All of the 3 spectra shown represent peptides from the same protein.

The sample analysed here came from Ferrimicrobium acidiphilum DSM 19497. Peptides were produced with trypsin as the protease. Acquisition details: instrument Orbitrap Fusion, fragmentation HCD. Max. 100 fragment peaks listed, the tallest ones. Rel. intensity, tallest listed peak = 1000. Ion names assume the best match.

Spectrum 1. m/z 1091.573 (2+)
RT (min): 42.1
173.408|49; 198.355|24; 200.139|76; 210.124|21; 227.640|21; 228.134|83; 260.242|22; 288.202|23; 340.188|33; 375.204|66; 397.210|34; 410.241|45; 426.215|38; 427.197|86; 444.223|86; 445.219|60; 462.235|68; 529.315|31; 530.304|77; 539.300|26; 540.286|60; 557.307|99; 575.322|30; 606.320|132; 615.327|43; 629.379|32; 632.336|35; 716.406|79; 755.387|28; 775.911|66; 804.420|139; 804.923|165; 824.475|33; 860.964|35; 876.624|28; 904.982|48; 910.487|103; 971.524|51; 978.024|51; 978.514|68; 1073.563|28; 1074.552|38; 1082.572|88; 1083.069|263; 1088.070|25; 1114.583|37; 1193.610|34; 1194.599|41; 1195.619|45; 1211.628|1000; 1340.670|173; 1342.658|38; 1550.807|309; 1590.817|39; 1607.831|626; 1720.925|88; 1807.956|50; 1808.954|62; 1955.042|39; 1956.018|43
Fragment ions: 288.202 y2 +LR | 530.304 y5 +GNA | 629.379 y6 +V | 716.406 y7 +S | 910.487 y9 +GH | 1114.583 y11 +GF | 1211.628 y12 +P | 606.320 y12++ | 1340.670 y13 +E | 1550.807 y15 +PL | 775.911 y15++ | 1607.831 y16 +G | 804.420 y16++ | 1720.925 y17 +I | 860.964 y17++ | 1807.956 y18 +S | 1955.042 y19 +F | 978.024 y19++ | 228.134 b2 +QV | 375.204 b3 +F | 462.235 b4 +S | 575.322 b5 +I | 632.336 b6 +G | 971.524 b9 +PLE | 1193.610 y12-H2O | 1194.599 y12-NH3 | 1590.817 y16-NH3 | 210.124 b2-H2O | 444.223 b4-H2O | 557.307 b5-H2O | 824.475 b8-H2O | 200.139 a2 | 1082.572 precursor-H2O++ | 1083.069 precursor-NH3++ | 340.188 internal PLE | 397.210 internal GPLE | 804.923 y16++ 13C | 1808.954 y18 13C
Peptide call: QVFSIGPLEPGFGHSVGNALR
How sure: very strong
Next best: -

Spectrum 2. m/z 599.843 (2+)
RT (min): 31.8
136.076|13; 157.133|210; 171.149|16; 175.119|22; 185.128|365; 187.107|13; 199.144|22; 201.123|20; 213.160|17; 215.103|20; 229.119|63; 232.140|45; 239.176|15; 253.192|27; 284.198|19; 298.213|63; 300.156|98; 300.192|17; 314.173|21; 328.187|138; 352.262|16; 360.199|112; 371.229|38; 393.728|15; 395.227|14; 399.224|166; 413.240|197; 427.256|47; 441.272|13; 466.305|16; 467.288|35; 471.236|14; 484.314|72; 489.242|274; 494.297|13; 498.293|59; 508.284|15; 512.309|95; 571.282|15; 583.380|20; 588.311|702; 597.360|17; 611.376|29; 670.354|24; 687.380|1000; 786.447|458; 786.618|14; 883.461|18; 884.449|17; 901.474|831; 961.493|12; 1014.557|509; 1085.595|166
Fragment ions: 175.119 y1 +R | 232.140 y2 +G | 360.199 y3 +Q | 489.242 y4 +E | 588.311 y5 +V | 687.380 y6 +V | 786.447 y7 +V | 393.728 y7++ | 901.474 y8 +D | 1014.557 y9 +L | 1085.595 y10 +A | 185.128 b2 +LA | 298.213 b3 +L | 413.240 b4 +D | 512.309 b5 +V | 611.376 b6 +V | 471.236 y4-H2O | 571.282 y5-NH3 | 670.354 y6-NH3 | 883.461 y8-H2O | 884.449 y8-NH3 | 395.227 b4-H2O | 494.297 b5-H2O | 157.133 a2 | 484.314 a5 | 583.380 a6 | 171.149 internal VV-CO | 187.107 internal DV-CO | 199.144 internal VV | 201.123 internal LD-CO | 215.103 internal DV | 229.119 internal LD | 300.156 internal ALD | 314.173 internal DVV | 328.187 internal LDV | 399.224 internal ALDV | 427.256 internal LDVV
Peptide call: LALDVVVEQGR
How sure: very strong
Next best: -

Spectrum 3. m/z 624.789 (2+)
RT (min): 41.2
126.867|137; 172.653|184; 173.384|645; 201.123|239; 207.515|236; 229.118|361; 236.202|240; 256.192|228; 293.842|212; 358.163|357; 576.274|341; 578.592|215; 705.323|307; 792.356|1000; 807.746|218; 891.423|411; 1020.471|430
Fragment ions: 576.274 y5 | 705.323 y6 +E | 792.356 y7 +S | 891.423 y8 +V | 1020.471 y9 +E | 229.118 b2 +VE | 358.163 b3 +E | 201.123 a2
Peptide call: VEEVSEESANR
How sure: very strong
Next best: -

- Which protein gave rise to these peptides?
  DNA-directed RNA polymerase subunit alpha (rpoA, A0A0D8FWV2).

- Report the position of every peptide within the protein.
  VEEVSEESANR (9-19), QVFSIGPLEPGFGHSVGNALR (20-40), LALDVVVEQGR (135-145).

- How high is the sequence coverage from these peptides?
  They account for 43 of the protein's 312 residues (14%).